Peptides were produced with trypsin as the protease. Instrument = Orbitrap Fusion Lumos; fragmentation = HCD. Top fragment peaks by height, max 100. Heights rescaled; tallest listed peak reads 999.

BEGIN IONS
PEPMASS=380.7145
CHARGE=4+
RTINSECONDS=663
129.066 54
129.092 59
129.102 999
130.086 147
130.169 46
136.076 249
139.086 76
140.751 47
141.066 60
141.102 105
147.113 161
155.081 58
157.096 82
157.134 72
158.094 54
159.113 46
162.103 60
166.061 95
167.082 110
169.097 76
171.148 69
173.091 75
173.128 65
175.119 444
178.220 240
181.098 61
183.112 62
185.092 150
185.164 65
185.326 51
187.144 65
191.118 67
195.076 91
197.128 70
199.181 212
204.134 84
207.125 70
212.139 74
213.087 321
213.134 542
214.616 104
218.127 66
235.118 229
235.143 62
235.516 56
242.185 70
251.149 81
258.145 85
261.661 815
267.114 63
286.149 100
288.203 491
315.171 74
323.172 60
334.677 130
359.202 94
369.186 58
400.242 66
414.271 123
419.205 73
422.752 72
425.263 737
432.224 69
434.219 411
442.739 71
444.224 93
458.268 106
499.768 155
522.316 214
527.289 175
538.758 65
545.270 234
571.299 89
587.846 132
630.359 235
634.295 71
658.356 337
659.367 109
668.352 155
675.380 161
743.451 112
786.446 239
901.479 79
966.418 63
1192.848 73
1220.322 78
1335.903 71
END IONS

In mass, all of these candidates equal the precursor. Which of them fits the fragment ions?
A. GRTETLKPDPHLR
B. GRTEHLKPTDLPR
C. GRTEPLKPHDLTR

Candidate A.

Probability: 99%
Labelled peaks:
y4^2 261.66
y3 425.26
y3^2 213.13
y2 288.20
y1 175.12
b6 658.36
b7 786.45
a6 630.36
b5 545.27
y4 522.32
b9^2 499.77
b4 444.22
b3^2 158.09